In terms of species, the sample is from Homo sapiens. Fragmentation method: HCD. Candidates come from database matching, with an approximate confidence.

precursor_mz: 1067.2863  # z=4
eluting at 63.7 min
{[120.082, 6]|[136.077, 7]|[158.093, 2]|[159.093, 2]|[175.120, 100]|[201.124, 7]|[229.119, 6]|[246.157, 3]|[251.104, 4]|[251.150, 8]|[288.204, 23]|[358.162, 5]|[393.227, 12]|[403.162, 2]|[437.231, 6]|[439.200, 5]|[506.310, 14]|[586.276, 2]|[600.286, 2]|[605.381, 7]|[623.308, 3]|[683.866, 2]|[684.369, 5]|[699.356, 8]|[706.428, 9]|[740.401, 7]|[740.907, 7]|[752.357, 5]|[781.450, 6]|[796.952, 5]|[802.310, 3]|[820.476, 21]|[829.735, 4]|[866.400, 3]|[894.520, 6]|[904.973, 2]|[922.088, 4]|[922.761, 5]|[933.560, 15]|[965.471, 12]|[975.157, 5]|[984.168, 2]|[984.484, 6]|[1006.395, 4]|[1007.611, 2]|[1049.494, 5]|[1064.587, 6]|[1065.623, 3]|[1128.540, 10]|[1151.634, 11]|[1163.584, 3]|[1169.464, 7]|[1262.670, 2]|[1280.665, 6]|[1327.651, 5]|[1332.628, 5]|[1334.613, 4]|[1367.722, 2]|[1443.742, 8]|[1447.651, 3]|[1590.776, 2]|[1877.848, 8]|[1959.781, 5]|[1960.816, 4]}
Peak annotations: 120.082 is F immonium | 136.077 is Y immonium | 158.093 is y1-NH3 | 159.093 is W immonium | 175.120 is y1 | 201.124 is int. IS | 229.119 is int. EV | 246.157 is y2 | 358.162 is int. EVE | 393.227 is y3 | 403.162 is int. SEW | 506.310 is y4 | 605.381 is y5 | 706.428 is y6 | 820.476 is y7 | 933.560 is y8 | 1064.587 is y9 | 1151.634 is y10 | 1262.670 is y11-H2O | 1280.665 is y11 | 1443.742 is y12
Best match: [+43.0058]-EEVELPVEKVDIIISEWMGYC[+57.0215]LFYESMLNTVIFAR
Confidence: 80%
Lower-ranked matches: EEVELPVEK[+43.0058]VDIIISEWMGYC[+57.0215]LFYESMLNTVIFAR, probability 5%
Taxon: Homo sapiens